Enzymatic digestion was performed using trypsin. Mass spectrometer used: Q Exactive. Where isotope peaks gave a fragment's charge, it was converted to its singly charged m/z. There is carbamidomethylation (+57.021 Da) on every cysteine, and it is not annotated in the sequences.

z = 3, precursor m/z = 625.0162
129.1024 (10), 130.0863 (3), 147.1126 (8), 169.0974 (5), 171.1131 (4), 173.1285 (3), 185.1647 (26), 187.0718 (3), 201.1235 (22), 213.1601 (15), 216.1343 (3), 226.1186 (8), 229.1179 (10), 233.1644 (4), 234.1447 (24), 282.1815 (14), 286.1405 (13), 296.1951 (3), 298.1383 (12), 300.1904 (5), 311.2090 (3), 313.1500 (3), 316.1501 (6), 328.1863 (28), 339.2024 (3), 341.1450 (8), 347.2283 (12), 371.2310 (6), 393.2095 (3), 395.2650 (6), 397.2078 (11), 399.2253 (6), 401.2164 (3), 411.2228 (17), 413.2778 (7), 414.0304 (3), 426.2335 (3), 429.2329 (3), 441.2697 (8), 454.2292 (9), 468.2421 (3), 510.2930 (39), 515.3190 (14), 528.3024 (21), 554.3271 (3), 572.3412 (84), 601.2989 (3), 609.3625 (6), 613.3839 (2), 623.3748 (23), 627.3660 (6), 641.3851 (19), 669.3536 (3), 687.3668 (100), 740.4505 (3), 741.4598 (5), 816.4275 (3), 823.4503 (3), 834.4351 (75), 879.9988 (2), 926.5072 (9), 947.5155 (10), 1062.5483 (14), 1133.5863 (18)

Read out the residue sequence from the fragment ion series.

Precursor m/z = 625.0162, charge = 3+, neutral mass = 1872.027 Da.

y ions, from the C-terminus, starting at water plus a proton (19.018):
y1 147.1126: +128.0948 = K
y2 234.1447: +87.0321 = S
y3 347.2283: +113.0836 = L/I
y5 515.3190: +168.0907 = possibly A + P
y6 572.3412: +57.0222 = G
y7 687.3668: +115.0256 = D
y8 834.4351: +147.0683 = F
y9 947.5155: +113.0804 = L/I
y10 1062.5483: +115.0328 = D
y11 1133.5863: +71.0380 = A
Difference between MH+ and the last y ion: 739.45 = unidentified residues

b ions: N-terminus first, starting mass one proton (1.007):
b2 213.1601: +212.1528 = possibly L/I + V
b3 328.1863: +115.0262 = D
b4 441.2697: +113.0834 = L/I
b5 528.3024: +87.0327 = S
b6 641.3851: +113.0827 = L/I
b7 740.4505: +99.0654 = V

From these steps alone: <212.1528>DLSLVADLFDG<168.0907>LSK. I and L are not distinguished.

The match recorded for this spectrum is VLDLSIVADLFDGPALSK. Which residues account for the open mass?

212.1528: VL, 212.152 by calculation
168.0907: PA, 168.090 by calculation
Peptide mass: 1872.024 Da (calculated).

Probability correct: 0.99
Peaks accounted for: 129.1024 is y1-18, 130.0863 is y1-17, 147.1126 is y1, 169.0974 is PA internal, 171.1131 is VA internal, 185.1647 is a2, 187.0718 is AD internal, 201.1235 is y4-17(2+), 213.1601 is b2, 216.1343 is y2-18, 226.1186 is GPA internal, 229.1179 is LD internal, 234.1447 is y2, 282.1815 is PAL internal, 286.1405 is VAD internal, 298.1383 is DLS-18 internal, 300.1904 is a3, 316.1501 is DLS internal, 328.1863 is b3, 339.2024 is GPAL internal, 341.1450 is DGPA internal, 347.2283 is y3, 371.2310 is SIVA internal, 399.2253 is IVAD internal, 413.2778 is a4, 429.2329 is LDLS internal, 441.2697 is b4, 510.2930 is b5-18, 515.3190 is y5, 528.3024 is b5, 554.3271 is y6-18, 572.3412 is y6, 623.3748 is b6-18, 641.3851 is b6, 669.3536 is y7-18, 687.3668 is y7, 740.4505 is b7, 816.4275 is y8-18, 834.4351 is y8, 947.5155 is y9, 1062.5483 is y10, 1133.5863 is y11